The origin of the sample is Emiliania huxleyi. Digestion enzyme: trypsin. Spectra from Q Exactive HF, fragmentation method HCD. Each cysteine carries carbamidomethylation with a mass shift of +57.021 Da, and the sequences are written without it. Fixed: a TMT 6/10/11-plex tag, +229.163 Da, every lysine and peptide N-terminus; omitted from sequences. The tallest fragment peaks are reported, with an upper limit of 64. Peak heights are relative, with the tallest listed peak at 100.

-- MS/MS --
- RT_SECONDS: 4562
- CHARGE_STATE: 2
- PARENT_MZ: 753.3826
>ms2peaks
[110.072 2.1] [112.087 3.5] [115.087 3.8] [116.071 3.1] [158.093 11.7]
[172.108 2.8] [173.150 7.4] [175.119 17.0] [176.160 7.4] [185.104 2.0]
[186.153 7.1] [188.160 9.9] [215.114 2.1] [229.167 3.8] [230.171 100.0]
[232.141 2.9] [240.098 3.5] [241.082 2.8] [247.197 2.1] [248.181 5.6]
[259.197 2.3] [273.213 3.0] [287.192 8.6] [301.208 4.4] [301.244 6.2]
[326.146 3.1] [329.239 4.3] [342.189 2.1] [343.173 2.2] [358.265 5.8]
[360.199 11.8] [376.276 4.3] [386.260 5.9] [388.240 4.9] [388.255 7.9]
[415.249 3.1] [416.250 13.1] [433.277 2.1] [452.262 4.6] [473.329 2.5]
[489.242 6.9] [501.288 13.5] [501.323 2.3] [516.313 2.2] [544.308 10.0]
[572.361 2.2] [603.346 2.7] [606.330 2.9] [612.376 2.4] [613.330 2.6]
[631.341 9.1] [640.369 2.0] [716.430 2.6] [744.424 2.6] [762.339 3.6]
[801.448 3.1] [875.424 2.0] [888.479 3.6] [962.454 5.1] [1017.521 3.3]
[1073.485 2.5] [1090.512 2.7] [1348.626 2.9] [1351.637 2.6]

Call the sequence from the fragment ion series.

The precursor sits at m/z 753.3826 with charge 2+, so the neutral mass is 1504.751 Da.

y series, reading in from the C-terminus, initial value water plus a proton (19.018):
y1 175.119: +156.101 = R
y2 232.141: +57.022 = G
y3 360.199: +128.058 = Q
y4 489.242: +129.043 = E
y(n) 762.339: +273.097 = tentatively C(+57.02) + L/I, or S + W, order unknown
y(n) 875.424: +113.085 = L/I
y(n) 962.454: +87.030 = S
y(n) 1090.512: +128.058 = Q
Last y ion to MH+: 415.25 = W with the terminal +229.16

b ions in order from the N-terminus, measured from a proton (1.007):
b1 416.250: +415.243 = W with the terminal +229.16
b2 544.308: +128.058 = Q
b3 631.341: +87.033 = S
b4 744.424: +113.083 = L/I
b5 801.448: +57.024 = G
b6 888.479: +87.031 = S
b7 1017.521: +129.042 = E

Spectrum assigned to WQSLGSEEQGR (calc. 1504.747 Da). Note that the steps do not separate L from I.

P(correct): 0.99
Fragment matches:
m/z 112.087: immonium R-NH3
m/z 158.093: y1-NH3
m/z 175.119: y1
m/z 215.114: y2-NH3
m/z 230.171: whole tag
m/z 232.141: y2
m/z 342.189: y3-H2O
m/z 343.173: y3-NH3
m/z 360.199: y3
m/z 388.255: a1
m/z 416.250: b1
m/z 489.242: y4
m/z 516.313: a2
m/z 544.308: b2
m/z 603.346: a3
m/z 613.330: b3-H2O
m/z 631.341: b3
m/z 716.430: a4
m/z 744.424: b4
m/z 762.339: y7
m/z 801.448: b5
m/z 875.424: y8
m/z 888.479: b6
m/z 962.454: y9
m/z 1017.521: b7
m/z 1073.485: y10-NH3
m/z 1090.512: y10